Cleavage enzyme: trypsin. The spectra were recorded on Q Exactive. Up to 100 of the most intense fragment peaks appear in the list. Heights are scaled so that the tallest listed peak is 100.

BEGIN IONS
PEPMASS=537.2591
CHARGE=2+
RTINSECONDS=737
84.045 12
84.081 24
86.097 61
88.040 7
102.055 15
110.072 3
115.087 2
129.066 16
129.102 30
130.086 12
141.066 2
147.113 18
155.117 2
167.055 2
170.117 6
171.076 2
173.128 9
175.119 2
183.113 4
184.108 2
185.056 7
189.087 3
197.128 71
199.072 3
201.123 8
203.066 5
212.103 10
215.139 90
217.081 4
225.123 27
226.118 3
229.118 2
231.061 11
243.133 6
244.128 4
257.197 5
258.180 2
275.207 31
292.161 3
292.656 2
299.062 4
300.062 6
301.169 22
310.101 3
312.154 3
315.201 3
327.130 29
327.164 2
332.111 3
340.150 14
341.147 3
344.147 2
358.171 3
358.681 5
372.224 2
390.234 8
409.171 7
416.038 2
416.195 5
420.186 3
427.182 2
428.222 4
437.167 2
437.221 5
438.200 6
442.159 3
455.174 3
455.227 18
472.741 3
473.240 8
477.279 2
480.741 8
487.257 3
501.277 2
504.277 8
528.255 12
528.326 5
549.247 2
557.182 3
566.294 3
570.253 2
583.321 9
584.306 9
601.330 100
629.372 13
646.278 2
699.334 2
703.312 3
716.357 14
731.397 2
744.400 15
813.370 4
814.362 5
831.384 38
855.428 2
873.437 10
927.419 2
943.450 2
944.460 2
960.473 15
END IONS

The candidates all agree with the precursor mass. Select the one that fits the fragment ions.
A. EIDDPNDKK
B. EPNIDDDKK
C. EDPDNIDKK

Choice A (EIDDPNDKK).

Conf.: almost certain, 99%
Identified fragments: 147.113 (y1), 275.207 (y2), 390.234 (y3), 504.277 (y4), 601.330 (y5), 301.169 (y5++), 716.357 (y6), 358.681 (y6++), 831.384 (y7), 416.195 (y7++), 944.460 (y8), 472.741 (y8++), 243.133 (b2), 129.102 (y1-H2O), 130.086 (y1-NH3), 257.197 (y2-H2O), 258.180 (y2-NH3), 372.224 (y3-H2O), 244.128 (y4-NH3++), 583.321 (y5-H2O), 584.306 (y5-NH3), 292.161 (y5-H2O++), 292.656 (y5-NH3++), 699.334 (y6-NH3), 813.370 (y7-H2O), 814.362 (y7-NH3), 225.123 (b2-H2O), 340.150 (b3-H2O), 455.174 (b4-H2O), 102.055 (a1), 215.139 (a2), 528.255 (prec-H2O++), 184.108 (internal PN-CO), 201.123 (internal ID-CO), 203.066 (internal DD-CO), 212.103 (internal PN), 229.118 (internal ID), 231.061 (internal DD), 327.130 (internal DPN), 344.147 (internal IDD), 358.171 (internal NDK), 442.159 (internal DDPN), 455.227 (internal PNDK), 84.045 (imm E-H2O), 84.081 (imm K-NH3), 86.097 (imm L/I), 88.040 (imm D)